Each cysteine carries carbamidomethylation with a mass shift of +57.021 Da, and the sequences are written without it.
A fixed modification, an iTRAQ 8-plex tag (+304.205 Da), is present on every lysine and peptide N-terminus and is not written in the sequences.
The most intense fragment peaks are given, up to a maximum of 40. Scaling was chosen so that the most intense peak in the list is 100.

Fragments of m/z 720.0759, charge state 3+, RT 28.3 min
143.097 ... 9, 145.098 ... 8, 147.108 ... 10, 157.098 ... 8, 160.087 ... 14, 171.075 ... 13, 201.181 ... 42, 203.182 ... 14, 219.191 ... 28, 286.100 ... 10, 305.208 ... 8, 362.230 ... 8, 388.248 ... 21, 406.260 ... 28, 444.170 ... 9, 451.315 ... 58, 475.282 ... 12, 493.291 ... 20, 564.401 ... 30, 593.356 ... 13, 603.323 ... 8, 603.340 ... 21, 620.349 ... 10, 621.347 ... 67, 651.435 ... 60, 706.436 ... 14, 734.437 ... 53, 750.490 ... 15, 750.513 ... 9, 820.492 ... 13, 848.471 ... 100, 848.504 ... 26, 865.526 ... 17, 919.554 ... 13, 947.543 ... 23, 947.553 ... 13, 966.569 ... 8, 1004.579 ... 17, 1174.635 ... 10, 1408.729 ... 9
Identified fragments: 157.098: VG internal; 406.260: b1; 451.315: y1; 475.282: b2-H2O; 493.291: b2; 564.401: y2; 593.356: a3; 603.340: b3-H2O; 621.347: b3; 651.435: y3; 706.436: a4; 734.437: b4; 750.513: y4; 848.471: b5; 848.504: y5-NH3; 865.526: y5; 919.554: a6; 947.543: b6; 966.569: y6; 1004.579: b7; 1174.635: b9-H2O; 1408.729: b11
Top candidate: TSQLNVGTSTDVSLK
Confidence: 99%
Modifications: only the fixed ones
Explained intensity: 71%
Backbone bonds with an ion: 13 of 14
Species: Mus musculus
Measured neutral mass: 2157.206 Da
Residues the ladder does not order: T8-S9

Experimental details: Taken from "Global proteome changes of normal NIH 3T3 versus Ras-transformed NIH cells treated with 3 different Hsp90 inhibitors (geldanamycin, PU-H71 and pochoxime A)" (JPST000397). Taxonomy: Mus musculus. Sample details: material: cultured fibroblast cells; time: 24 h treatment; medium: DMEM with 10% fetal bovine serum; mixed in run: normal NIH-3T3 and Ras-transformed NIH-3T3 cells treated with vehicle (DMSO), geldanamycin, PU-H71 or pochoxime A. Digestion enzyme: trypsin. Source instrument: TripleTOF 5600.